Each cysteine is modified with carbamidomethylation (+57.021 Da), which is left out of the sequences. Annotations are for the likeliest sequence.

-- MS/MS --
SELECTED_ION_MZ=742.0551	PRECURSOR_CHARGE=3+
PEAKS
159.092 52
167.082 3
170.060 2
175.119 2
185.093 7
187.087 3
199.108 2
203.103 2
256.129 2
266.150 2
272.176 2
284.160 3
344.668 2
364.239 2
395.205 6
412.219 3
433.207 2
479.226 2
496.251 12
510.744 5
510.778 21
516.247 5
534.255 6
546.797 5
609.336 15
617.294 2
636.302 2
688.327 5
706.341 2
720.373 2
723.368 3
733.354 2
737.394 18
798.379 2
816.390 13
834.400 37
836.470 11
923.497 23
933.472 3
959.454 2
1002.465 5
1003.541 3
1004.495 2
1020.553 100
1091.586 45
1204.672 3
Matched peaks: 175.119 [y1 +R], 395.205 [y3 +GY], 496.251 [y4 +T], 609.336 [y5 +L], 737.394 [y6 +Q], 836.470 [y7 +V], 923.497 [y8 +S], 1020.553 [y9 +P], 510.778 [y9^2], 1091.586 [y10 +A], 1204.672 [y11 +I], 199.108 [b2 +TP], 534.255 [b5 +TSF], 706.341 [b7 +TA], 834.400 [b8 +Q], 479.226 [y4-NH3], 720.373 [y6-NH3], 516.247 [b5-H2O], 617.294 [b6-H2O], 688.327 [b7-H2O], 816.390 [b8-H2O], 1002.465 [b9-H2O], 167.082 [int PS-H2O], 185.093 [int PS], 256.129 [int APS], 266.150 [int PSV-H2O], 284.160 [int PSV], 412.219 [int PSVQ], 433.207 [int PTSF], 159.092 [W immonium]
What it could be:
1. TPTSFTAQWIAPSVQLTGYR [almost certain]
Molecular formula: C102H154N26O30; Precursor error: +5.0 ppm; Intensity explained: 91%; Bonds covered: 14 of 19; Neutral mass: 2223.143 Da

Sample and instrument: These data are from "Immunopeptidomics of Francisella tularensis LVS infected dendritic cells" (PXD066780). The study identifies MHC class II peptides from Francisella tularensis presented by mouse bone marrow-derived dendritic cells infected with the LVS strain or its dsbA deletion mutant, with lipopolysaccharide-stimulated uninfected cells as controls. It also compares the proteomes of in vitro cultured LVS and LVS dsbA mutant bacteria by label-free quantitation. Proteolytic digestion was not part of the sample preparation. Source instrument: Q Exactive.